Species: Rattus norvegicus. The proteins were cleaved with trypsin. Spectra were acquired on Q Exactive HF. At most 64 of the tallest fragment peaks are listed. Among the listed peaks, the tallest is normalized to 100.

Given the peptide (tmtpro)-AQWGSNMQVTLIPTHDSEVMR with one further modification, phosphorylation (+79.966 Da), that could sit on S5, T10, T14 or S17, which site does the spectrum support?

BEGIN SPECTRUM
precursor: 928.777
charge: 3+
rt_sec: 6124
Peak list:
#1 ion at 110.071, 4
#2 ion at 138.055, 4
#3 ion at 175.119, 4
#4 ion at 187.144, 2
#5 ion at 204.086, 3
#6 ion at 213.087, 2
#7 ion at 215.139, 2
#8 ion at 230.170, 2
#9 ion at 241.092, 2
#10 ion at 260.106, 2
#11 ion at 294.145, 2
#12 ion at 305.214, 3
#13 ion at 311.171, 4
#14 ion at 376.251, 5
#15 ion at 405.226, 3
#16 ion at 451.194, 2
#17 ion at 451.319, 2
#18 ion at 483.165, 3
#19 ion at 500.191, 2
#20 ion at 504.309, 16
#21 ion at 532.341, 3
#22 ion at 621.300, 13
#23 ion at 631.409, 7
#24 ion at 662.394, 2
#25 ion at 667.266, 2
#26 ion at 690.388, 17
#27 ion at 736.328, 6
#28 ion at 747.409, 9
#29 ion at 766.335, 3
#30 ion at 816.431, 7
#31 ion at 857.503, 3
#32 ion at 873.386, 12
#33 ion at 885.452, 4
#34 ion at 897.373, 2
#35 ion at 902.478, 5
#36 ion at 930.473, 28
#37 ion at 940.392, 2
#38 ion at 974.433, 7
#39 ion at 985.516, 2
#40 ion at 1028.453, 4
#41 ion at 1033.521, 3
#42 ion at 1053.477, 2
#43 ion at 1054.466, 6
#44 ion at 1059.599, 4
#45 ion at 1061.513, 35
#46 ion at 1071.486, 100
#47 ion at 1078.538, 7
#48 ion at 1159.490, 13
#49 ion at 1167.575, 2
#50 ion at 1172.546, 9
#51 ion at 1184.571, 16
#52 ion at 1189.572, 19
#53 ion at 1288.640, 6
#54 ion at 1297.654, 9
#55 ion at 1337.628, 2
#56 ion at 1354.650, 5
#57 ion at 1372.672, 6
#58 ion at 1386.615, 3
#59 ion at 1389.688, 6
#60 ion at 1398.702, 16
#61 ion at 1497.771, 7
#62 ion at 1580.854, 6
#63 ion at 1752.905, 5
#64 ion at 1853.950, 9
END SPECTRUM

S5 is the modified position, so the peptide reads (tmtpro)-AQWGS(ph)NMQVTLIPTHDSEVMR. What is seen for b7 at 1159.490, y12 at 1398.702 and y13 at 1497.771 fits S5 and does not fit T10. Putting the modification on S5 matches y9 at 1071.486, y10 at 1184.571 and y12 at 1398.702; putting it on T14 does not. Judged by y9 at 1071.486, y10 at 1184.571 and y12 at 1398.702, the fit is to S5 and not to S17.

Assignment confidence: 99%
Ion assignments: y1 +R 175.119 | y3 +VM 405.226 | y5 +SE 621.300 | y6 +D 736.328 | y7 +H 873.386 | y8 +T 974.433 | y9 +P 1071.486 | y10 +I 1184.571 | y11 +L 1297.654 | y12 +T 1398.702 | y13 +V 1497.771 | b1 +(tmtpro)-A 376.251 | b2 +Q 504.309 | b3 +W 690.388 | b4 +G 747.409 | b6 +S(ph)N 1028.453 | b7 +M 1159.490 | b9 +QV 1386.615 | y9-H2O 1053.477 | y9-NH3 1054.466 | b5-H3PO4 816.431 | b5-NH3 897.373 | b6-H3PO4 930.473 | b7-H3PO4 1061.513 | b8-H3PO4 1189.572 | b9-H3PO4 1288.640 | b10-H3PO4 1389.688 | b16-H3PO4++ 1033.521 | a3 662.394 | internal TL-CO 187.144 | internal TL 215.139 | internal MQ 260.106 | internal PTHD 451.194 | internal PTHDSE 667.266 | immonium H 110.071 | cleaved tag 305.214